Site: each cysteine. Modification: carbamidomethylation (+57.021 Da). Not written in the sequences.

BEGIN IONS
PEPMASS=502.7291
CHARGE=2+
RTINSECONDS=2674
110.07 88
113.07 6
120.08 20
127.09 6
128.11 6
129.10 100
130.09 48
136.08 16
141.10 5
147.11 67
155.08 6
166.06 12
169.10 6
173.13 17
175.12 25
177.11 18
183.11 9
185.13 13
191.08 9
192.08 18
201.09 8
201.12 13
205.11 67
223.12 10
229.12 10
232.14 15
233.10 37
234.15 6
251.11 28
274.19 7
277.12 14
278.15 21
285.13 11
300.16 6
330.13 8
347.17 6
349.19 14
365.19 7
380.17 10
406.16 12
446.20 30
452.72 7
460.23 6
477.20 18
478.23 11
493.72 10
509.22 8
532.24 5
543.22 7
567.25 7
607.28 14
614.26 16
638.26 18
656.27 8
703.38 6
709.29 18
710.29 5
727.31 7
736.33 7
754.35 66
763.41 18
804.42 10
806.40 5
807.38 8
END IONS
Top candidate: (ac)-AHFEEAMK (fairly high, 90%)
Modified residues: acetylation on the N-terminus
Monoisotopic mass: 1003.4433 Da
Share of listed intensity explained: 62%
Cleavages seen: 6 of 7
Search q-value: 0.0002
Protein match: vesicle-fusing ATPase (ter94, Q2V0H5)
Position in protein: 734-741
Protein's organism: Bombyx mori
Measured neutral mass: 1003.444 Da
Residues the ladder does not order: A1-H2
Annotation:
ion	m/z
y1-H2O	129.10
imm(H)	110.07
y1	147.11
y6	754.35
y1-NH3	130.09
b2-H2O	233.10
b2	251.11
y2	278.15
imm(F)	120.08
b6-H2O	709.29
b5-H2O	638.26
internal FEEA	477.20
y3	349.19
internal FE	277.12
y5	607.28
internal FEE	406.16
internal HF	285.13
y4	478.23
p-H2O 2+	493.72
a2	223.12
b3-H2O	380.17
b5	656.27
b4-H2O	509.22
internal EEA	330.13
internal EA	201.09
internal HFEE	543.22
y6-H2O	736.33
b6	727.31
y4-H2O	460.23

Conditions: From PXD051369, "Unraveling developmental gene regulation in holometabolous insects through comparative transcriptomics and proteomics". The sample was prepared from Bombyx mori. Recorded for this sample: material: whole animal; time: pupa, day 3 post-pupation; stage: pupa. Digested with trypsin. Mass spectrometer Orbitrap Exploris 480, fragmentation HCD.